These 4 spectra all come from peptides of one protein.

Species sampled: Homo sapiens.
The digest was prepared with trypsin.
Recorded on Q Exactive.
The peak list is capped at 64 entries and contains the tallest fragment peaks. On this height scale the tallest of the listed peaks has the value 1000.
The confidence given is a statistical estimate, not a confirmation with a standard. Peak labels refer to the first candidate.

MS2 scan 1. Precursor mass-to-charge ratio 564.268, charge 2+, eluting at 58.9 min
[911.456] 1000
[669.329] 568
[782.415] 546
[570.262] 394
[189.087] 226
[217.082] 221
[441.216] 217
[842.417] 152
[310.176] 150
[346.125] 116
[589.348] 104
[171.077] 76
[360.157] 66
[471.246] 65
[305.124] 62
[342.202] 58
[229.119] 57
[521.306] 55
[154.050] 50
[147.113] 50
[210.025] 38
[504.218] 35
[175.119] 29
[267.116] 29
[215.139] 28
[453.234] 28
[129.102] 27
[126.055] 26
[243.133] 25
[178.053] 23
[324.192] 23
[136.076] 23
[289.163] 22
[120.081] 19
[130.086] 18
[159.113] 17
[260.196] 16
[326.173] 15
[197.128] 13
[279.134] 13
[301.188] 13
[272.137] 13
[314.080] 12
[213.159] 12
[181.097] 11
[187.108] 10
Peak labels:
mz,ion
147.113,y1 +K
310.176,y2 +Y
441.216,y3 +M
570.262,y4 +E
669.329,y5 +V
782.415,y6 +I
911.456,y7 +E
217.082,b2 +SE
346.125,b3 +E
129.102,y1-H2O
130.086,y1-NH3
189.087,a2
213.159,internal IV
215.139,internal EI-CO
229.119,internal VE
243.133,internal EI
324.192,internal EIV-H2O
342.202,internal EIV
360.157,internal VEM
471.246,internal EEIV
136.076,imm(Y)
Ranked matches:
1. SEEIVEMYK (99%)

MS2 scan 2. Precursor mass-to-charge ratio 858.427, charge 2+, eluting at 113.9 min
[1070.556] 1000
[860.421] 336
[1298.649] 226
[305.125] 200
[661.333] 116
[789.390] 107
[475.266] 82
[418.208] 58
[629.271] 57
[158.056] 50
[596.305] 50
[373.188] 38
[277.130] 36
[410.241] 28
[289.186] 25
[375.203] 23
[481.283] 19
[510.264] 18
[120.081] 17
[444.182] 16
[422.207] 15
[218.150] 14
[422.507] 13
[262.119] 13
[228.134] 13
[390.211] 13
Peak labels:
mz,ion
218.150,y2 +AK
289.186,y3 +A
475.266,y4 +W
661.333,y6 +AD
789.390,y7 +Q
860.421,y8 +A
1070.556,y10 +PL
1298.649,y12 +NN
158.056,b1 +[Carbamyl]-N
305.125,b2 +F
418.208,b3 +I
422.207,y8-NH3++
629.271,b5-NH3
277.130,a2
390.211,a3
228.134,internal IN
375.203,internal FIN
410.241,internal PLAQ
596.305,internal PLAQAD
120.081,imm(F)
Ranked matches:
1. [Carbamyl]-NFINNPLAQADWAAK (90%)

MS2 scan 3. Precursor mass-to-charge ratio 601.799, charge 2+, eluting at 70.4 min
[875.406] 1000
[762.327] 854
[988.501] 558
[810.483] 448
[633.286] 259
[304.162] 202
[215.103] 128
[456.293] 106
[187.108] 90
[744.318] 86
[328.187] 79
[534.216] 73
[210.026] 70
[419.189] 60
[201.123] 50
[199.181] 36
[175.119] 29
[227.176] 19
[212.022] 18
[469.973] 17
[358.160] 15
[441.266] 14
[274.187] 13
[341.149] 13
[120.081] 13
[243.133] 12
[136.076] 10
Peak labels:
mz,ion
175.119,y1 +R
304.162,y2 +E
419.189,y3 +D
534.216,y4 +D
633.286,y5 +V
762.327,y6 +Q[Deamidated]
875.406,y7 +L
988.501,y8 +L
215.103,b2 +DV
328.187,b3 +L
744.318,y6-H2O
187.108,a2
199.181,internal LL-CO
227.176,internal LL
243.133,internal LQ[Deamidated]
Ranked matches:
1. DVLLQ[Deamidated]VDDER (99%)

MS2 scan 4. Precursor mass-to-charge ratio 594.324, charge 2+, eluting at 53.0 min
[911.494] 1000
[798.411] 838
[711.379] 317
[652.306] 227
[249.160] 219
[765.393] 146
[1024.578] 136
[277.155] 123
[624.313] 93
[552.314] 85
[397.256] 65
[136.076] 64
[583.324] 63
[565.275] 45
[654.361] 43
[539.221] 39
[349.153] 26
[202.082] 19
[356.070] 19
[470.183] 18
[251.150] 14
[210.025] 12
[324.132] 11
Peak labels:
mz,ion
397.256,y3 +HLK
583.324,y5 +GE
654.361,y6 +A
711.379,y7 +G
798.411,y8 +S
911.494,y9 +L
1024.578,y10 +L
277.155,b2 +YL
249.160,a2
251.150,internal HL
324.132,internal GEH
136.076,imm(Y)
Ranked matches:
1. YLLSGAGEHLK (99%)

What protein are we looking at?
Myosin-9 (MYH9, P35579).